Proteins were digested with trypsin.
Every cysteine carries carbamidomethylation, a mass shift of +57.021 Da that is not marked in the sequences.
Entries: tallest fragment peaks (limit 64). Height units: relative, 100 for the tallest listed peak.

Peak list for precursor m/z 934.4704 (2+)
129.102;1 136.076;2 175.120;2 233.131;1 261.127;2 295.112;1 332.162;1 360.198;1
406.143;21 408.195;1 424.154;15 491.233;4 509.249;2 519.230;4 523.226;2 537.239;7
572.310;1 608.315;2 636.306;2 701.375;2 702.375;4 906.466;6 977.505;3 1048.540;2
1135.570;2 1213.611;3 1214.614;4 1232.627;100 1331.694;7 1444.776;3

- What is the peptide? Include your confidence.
  EFM(+15.99)IVPSAAPSFSEALR
Posterior probability: 99%

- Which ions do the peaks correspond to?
  175.120,y1
906.466,y8
977.505,y9
1048.540,y10
1135.570,y11
1232.627,y12
1331.694,y13
1444.776,y14
424.154,b3
537.239,b4
636.306,b5
1214.614,y12-18
406.143,b3-18
519.230,b4-18
572.310,b5-64
608.315,a5
233.131,internal-M(+15.99)I-28
261.127,internal-M(+15.99)I
295.112,internal-FM(+15.99)
332.162,internal-PSF
360.198,internal-M(+15.99)IV
408.195,internal-FM(+15.99)I

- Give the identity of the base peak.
  The signal at m/z 1232.627 corresponds to y12, namely the last 12 residues (PSAAPSFSEALR), charge 1+.

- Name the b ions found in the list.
  b3, b4 and b5.